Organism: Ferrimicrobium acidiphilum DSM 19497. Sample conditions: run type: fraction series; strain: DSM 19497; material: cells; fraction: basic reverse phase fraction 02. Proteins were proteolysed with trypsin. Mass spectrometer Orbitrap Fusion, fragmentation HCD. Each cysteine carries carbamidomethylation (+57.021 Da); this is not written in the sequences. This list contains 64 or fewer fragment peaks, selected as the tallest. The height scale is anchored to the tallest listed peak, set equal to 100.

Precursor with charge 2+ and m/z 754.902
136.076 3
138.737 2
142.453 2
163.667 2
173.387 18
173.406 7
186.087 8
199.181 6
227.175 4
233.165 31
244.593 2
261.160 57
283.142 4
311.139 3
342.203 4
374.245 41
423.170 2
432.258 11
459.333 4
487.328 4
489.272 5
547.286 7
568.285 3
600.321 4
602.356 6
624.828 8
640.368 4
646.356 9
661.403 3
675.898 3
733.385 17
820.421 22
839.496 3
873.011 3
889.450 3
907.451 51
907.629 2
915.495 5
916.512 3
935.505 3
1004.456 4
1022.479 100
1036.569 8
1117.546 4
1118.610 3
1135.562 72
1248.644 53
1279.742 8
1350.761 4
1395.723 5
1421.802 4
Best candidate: IFLLDSSSVDSGLR (confidence 99%)
Mods: none
Elemental formula: C66H109N17O23
Cleavages seen: 10 of 13
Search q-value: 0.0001
Taxon: Ferrimicrobium acidiphilum
Measured neutral mass: 1507.789 Da
Order not fixed by the main ion series: S11-R14
Assigned peaks:
136.076 3 n/a
138.737 2 n/a
142.453 2 n/a
163.667 2 n/a
173.387 18 n/a
173.406 7 n/a
186.087 8 n/a
199.181 6 int(LL-CO)
227.175 4 int(LL)
233.165 31 a2
244.593 2 n/a
261.160 57 b2
283.142 4 n/a
311.139 3 n/a
342.203 4 int(LLD)
374.245 41 b3
423.170 2 n/a
432.258 11 y4
459.333 4 a4
487.328 4 b4
489.272 5 int(FLLD)
547.286 7 y5
568.285 3 y11++
600.321 4 n/a
602.356 6 b5
624.828 8 y12++
640.368 4 n/a
646.356 9 y6
661.403 3 n/a
675.898 3 n/a
733.385 17 y7
820.421 22 y8
839.496 3 n/a
873.011 3 n/a
889.450 3 y9-H2O
907.451 51 y9
907.629 2 n/a
915.495 5 n/a
916.512 3 n/a
935.505 3 n/a
1004.456 4 n/a
1022.479 100 y10
1036.569 8 n/a
1117.546 4 y11-H2O
1118.610 3 n/a
1135.562 72 y11
1248.644 53 y12
1279.742 8 n/a
1350.761 4 n/a
1395.723 5 y13
1421.802 4 n/a